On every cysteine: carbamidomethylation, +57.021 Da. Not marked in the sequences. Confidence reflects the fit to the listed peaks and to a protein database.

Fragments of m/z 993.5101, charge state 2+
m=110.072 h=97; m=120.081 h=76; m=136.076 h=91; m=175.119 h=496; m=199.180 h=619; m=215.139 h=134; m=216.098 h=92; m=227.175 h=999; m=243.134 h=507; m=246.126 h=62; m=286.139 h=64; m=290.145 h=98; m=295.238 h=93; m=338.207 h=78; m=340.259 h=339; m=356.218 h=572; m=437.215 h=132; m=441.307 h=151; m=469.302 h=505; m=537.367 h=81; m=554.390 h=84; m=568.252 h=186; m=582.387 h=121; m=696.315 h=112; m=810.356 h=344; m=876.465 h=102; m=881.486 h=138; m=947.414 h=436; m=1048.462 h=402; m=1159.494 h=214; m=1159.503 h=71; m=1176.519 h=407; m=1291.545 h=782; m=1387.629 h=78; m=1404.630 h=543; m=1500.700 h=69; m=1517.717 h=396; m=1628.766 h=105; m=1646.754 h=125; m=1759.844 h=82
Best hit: LLLELLDQTHNQMFDR
P(correct): 99%
Also possible: none in contention
Elemental formula: C87H140N24O27S; Precursor mass error: +0.8 ppm; Matched intensity: 90%; Bond coverage: 14 of 15; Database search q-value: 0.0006; Observed mass: 1985.006 Da; Residues the ladder does not order: none
Explained peaks: 110.072 = imm H, 120.081 = imm F, 175.119 = y1, 199.180 = a2, 215.139 = internal LE-CO, 227.175 = b2, 243.134 = internal LE, 290.145 = y2, 338.207 = internal LLE-H2O, 340.259 = b3, 356.218 = internal LLE, 437.215 = y3, 441.307 = a4, 469.302 = b4, 554.390 = a5, 568.252 = y4, 582.387 = b5, 696.315 = y5, 810.356 = y6, 947.414 = y7, 1048.462 = y8, 1159.494 = y9-NH3, 1176.519 = y9, 1291.545 = y10, 1404.630 = y11, 1500.700 = y12-NH3, 1517.717 = y12, 1646.754 = y13, 1759.844 = y14

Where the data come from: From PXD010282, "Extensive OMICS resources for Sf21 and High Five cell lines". The study covers Spodoptera frugiperda and Trichoplusia ni. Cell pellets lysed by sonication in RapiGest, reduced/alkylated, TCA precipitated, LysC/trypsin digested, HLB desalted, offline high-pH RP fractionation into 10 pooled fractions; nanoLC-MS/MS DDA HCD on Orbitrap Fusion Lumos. Sample details: strain: Sf21; material: cells; extract: tryptic peptides, high pH reversed-phase prefractionated; method: MaxQuant Andromeda peak list, HCD FTMS. The digest was prepared with trypsin. Fragments with a clear isotope pattern were recalculated as singly charged ions.